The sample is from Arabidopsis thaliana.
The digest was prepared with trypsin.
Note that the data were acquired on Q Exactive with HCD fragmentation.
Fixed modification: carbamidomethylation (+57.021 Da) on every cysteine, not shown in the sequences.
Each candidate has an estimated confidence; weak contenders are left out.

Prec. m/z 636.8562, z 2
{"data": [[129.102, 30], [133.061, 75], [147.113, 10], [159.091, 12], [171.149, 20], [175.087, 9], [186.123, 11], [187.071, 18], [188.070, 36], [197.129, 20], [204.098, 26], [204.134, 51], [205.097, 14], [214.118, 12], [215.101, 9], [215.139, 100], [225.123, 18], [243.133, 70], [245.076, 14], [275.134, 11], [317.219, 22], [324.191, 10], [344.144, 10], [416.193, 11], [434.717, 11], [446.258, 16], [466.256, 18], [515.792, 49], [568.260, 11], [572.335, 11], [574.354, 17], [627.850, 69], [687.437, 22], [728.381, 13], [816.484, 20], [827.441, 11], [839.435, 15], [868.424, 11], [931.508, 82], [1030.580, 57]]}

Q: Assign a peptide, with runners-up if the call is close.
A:
#1 ELVDELKEIGK: 99%

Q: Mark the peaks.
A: 147.113 y1+, 204.134 y2+, 317.219 y3+, 446.258 y4+, 574.354 y5+, 687.437 y6+, 816.484 y7+, 931.508 y8+, 466.256 y8++, 1030.580 y9+, 515.792 y9++, 572.335 y10++, 243.133 b2+, 827.441 b7+, 129.102 y1-H2O+, 186.123 y2-H2O+, 225.123 b2-H2O+, 324.191 b3-H2O+, 568.260 b5-H2O+, 215.139 a2+, 627.850 p-H2O++, 215.101 int. VD, 245.076 int. DE, 344.144 int. VDE

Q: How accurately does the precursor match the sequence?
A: We calculate m/z 636.8559, so the error is +0.4 ppm.

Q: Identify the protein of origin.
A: Rhodanese-like domain-containing protein 4, chloroplastic (STR4, Q9M158), residues 342 to 352 (shared; other genes: 4).

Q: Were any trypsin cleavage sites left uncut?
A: The sequence shows 1: after K7.

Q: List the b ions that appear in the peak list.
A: b2 and b7.